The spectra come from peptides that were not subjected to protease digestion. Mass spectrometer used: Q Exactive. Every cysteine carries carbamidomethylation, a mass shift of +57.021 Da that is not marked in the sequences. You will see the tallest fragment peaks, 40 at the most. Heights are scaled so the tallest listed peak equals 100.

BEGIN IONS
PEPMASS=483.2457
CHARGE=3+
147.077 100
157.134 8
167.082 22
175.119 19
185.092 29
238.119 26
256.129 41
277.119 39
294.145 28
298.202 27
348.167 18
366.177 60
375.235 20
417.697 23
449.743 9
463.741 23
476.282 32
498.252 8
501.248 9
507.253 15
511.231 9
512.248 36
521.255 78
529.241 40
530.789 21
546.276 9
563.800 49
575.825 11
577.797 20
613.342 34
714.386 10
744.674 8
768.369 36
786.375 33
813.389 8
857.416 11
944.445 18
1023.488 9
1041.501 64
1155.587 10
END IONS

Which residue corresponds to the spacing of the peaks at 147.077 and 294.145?
Gap of 147.068 observed, consistent with residue mass 147.068 for phenylalanine (F).

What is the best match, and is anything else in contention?
LDHYKEPSAIFQ
How sure: 99%

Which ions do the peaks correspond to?
147.077: y1; 521.255: b9(2+); 1041.501: b9; 366.177: b3; 256.129: internal PSA; 529.241: b4; 277.119: y2-NH3; 512.248: b9-H2O(2+); 768.369: b6-H2O; 786.375: b6; 185.092: internal PS; 294.145: y2; 238.119: internal PSA-H2O; 167.082: internal PS-H2O; 577.797: b10(2+); 348.167: b3-H2O; 501.248: a4; 1023.488: b9-H2O; 511.231: b4-H2O

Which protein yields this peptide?
Integrin alpha-E (Itgae, Q60677, Mus musculus), residues 796 to 807.

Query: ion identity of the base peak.
The signal at m/z 147.077 corresponds to y1, namely the last residue (Q), charge 1+.